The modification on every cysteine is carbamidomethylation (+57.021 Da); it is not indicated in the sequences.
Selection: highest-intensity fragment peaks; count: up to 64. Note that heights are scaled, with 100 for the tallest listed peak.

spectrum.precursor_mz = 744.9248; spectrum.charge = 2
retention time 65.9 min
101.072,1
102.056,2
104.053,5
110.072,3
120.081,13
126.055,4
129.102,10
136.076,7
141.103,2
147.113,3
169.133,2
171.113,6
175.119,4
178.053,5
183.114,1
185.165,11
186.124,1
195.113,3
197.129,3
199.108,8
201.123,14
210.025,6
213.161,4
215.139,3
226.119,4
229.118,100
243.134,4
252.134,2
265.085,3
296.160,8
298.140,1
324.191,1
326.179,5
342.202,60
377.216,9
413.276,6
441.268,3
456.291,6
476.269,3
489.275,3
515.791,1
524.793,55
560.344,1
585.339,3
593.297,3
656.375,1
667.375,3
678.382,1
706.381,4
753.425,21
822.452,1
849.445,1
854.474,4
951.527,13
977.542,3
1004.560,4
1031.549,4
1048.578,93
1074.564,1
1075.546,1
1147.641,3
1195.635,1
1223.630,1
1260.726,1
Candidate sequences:
1. VELVPPTPAEIPRA, 0.99
PTMs: none; Elemental formula: C68H113N17O20; Precursor error: +0.2 ppm; Cleavages seen: 9 of 13
Matched peaks:
- 456.291: y4
- 585.339: y5
- 656.375: y6
- 753.425: y7
- 377.216: y7^2
- 854.474: y8
- 951.527: y9
- 476.269: y9^2
- 1048.578: y10
- 524.793: y10^2
- 1147.641: y11
- 1260.726: y12
- 229.118: b2
- 342.202: b3
- 441.268: b4
- 326.179: y3-NH3
- 1031.549: y10-NH3
- 515.791: y10-H2O^2
- 324.191: b3-H2O
- 201.123: a2
- 413.276: a4
- 169.133: int(VP-CO)
- 171.113: int(PT-CO)
- 185.165: int(LV-CO)
- 195.113: int(PP)
- 197.129: int(VP)
- 199.108: int(PT)
- 213.161: int(LV)
- 215.139: int(EL-CO)
- 243.134: int(EL)
- 296.160: int(PPT)
- 298.140: int(PAE)
- 593.297: int(PPTPAE)
- 102.056: imm. E

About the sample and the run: The sample under study is from Homo sapiens. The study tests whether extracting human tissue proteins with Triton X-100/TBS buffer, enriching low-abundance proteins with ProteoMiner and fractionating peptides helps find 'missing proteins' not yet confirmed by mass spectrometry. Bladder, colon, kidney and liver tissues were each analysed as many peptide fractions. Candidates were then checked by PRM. Sample conditions: material: colon tissue; method: LC-MS/MS, Q Exactive HF. Tandem mass spectra were obtained by HCD.